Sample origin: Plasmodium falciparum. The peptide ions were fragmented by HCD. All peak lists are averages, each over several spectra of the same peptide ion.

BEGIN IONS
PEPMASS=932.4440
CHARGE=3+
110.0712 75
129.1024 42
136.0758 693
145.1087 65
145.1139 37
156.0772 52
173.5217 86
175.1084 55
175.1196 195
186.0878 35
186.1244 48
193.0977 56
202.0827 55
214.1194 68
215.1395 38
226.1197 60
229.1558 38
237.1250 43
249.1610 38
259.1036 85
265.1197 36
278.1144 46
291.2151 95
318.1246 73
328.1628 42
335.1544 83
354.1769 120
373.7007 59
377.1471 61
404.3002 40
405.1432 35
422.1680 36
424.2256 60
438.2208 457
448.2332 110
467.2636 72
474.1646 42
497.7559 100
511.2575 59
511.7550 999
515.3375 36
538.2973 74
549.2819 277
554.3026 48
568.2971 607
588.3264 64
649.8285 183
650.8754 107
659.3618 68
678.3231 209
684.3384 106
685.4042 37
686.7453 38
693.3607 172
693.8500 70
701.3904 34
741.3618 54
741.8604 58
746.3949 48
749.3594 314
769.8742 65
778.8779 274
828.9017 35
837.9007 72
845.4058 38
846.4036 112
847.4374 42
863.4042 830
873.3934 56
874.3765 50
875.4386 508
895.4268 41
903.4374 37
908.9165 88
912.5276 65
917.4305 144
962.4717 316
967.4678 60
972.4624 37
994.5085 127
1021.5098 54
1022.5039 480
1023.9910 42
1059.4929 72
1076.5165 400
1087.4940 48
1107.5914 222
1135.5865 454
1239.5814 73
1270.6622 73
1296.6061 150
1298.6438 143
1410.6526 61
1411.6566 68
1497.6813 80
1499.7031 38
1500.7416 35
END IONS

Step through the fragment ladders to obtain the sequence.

The precursor appears at m/z 932.4440 with charge 3+; its neutral mass is 2794.310 Da.

y series from the C-terminal end, starting value H2O + H+ (19.018):
y1 175.1196: +156.1018 = R
y(n) 335.1544: +160.0348 = a gap consistent with C + G
y(n) 448.2332: +113.0788 = L/I
y(n) 549.2819: +101.0487 = T
y(n) 678.3231: +129.0412 = E
y(n) 749.3594: +71.0363 = A
y(n) 863.4042: +114.0448 = N
y(n) 962.4717: +99.0675 = V
y(n) 1076.5165: +114.0448 = N
y(n) 1239.5814: +163.0649 = Y
y(n) 1296.6061: +57.0247 = G
y(n) 1410.6526: +114.0465 = N
y(n) 1497.6813: +87.0287 = S
Delta (MH+ - last y): 1297.64 = a gap of unknown composition

Reading from the N-terminal end, the b series starts at a proton (1.007):
b(n) 588.3264: +587.3191 = a gap of unknown composition
b(n) 659.3618: +71.0354 = A
b(n) 746.3949: +87.0331 = S
b(n) 875.4386: +129.0437 = E
b(n) 1022.5039: +147.0653 = F
b(n) 1135.5865: +113.0826 = L/I
b(n) 1298.6438: +163.0573 = Y
b(n) 1499.7031: +201.0593 = a gap consistent with N + S

Combined: {587.3191}ASEFLYSNGYNVNAETL{160.0348}R. These steps give only the mass of each gap. L stands for leucine or isoleucine, which have the same mass.

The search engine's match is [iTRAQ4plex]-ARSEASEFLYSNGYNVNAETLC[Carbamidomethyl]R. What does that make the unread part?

The gap of 587.3191 is [iTRAQ4plex]-ARSE, calculated 587.315.
The gap of 160.0348 is C[Carbamidomethyl], calculated 160.031.
Peptide mass: 2794.310 Da (calculated).

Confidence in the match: 99%
Peak labels: 175.1196 -> y1; 335.1544 -> y2; 448.2332 -> y3; 549.2819 -> y4; 678.3231 -> y5; 749.3594 -> y6; 863.4042 -> y7; 962.4717 -> y8; 1076.5165 -> y9; 1239.5814 -> y10; 1296.6061 -> y11; 1410.6526 -> y12; 1497.6813 -> y13; 588.3264 -> b4; 659.3618 -> b5; 746.3949 -> b6; 373.7007 -> b6 2+; 875.4386 -> b7; 438.2208 -> b7 2+; 1022.5039 -> b8; 511.7550 -> b8 2+; 1135.5865 -> b9; 568.2971 -> b9 2+; 1298.6438 -> b10; 649.8285 -> b10 2+; 1499.7031 -> b12; 778.8779 -> b13 2+; 917.4305 -> b15 2+; 1023.9910 -> b17 2+; 1059.4929 -> b18 2+; 318.1246 -> y2-NH3; 845.4058 -> y7-H2O; 684.3384 -> b11-H2O 2+; 741.3618 -> b12-H2O 2+; 741.8604 -> b12-NH3 2+; 769.8742 -> b13-H2O 2+; 908.9165 -> b15-NH3 2+; 847.4374 -> a7; 994.5085 -> a8; 1107.5914 -> a9; 1270.6622 -> a10; 186.0878 -> int(NA); 186.1244 -> int(NV-CO); 202.0827 -> int(SN); 214.1194 -> int(NV); 215.1395 -> int(TL); 259.1036 -> int(SNG); 278.1144 -> int(YN); 328.1628 -> int(NVN); 422.1680 -> int(YSNG); 424.2256 -> int(FLY); 511.2575 -> int(FLYS); 136.0758 -> Imm-Y; 145.1087 -> tag ion; 1411.6566 -> y12 isotope